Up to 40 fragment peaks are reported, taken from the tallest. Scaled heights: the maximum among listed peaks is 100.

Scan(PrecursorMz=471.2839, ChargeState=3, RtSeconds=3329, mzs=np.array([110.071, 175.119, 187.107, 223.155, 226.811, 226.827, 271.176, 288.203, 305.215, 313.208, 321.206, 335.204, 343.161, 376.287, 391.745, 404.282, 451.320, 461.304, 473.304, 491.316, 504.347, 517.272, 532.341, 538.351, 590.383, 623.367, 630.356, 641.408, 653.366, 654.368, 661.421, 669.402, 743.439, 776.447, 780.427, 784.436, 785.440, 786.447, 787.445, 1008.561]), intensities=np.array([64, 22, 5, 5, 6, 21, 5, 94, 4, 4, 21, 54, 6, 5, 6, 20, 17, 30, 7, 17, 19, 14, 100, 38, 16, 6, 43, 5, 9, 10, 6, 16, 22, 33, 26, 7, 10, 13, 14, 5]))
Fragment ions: [(175.119, "y1+ +R"), (288.203, "y2+ +I"), (517.272, "y4+ +ND"), (630.356, "y5+ +I"), (743.439, "y6+ +I"), (1008.561, "y9+ +GAH"), (404.282, "b1+ +[+304.2071]-V"), (461.304, "b2+ +G"), (532.341, "b3+ +A"), (669.402, "b4+ +H"), (335.204, "b4++"), (391.745, "b5++ +I"), (271.176, "y2-NH3+"), (376.287, "a1+"), (504.347, "a3+"), (641.408, "a4+"), (343.161, "internal IND"), (110.071, "imm. H"), (305.215, "whole tag")]
Hits:
- [+304.2071]-VGAHIINDIR 99%
Modifications: a TMTpro tag on the N-terminus; Chemical formula: C56[13C]7H107N17[15N]2O17; Precursor mass error: +2.2 ppm; Share of listed intensity explained: 65%; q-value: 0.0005; Measured neutral mass: 1410.830 Da; Order taken from the database: N7-D8

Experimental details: The proteins were cleaved with trypsin. Acquisition was done on Orbitrap Fusion Lumos.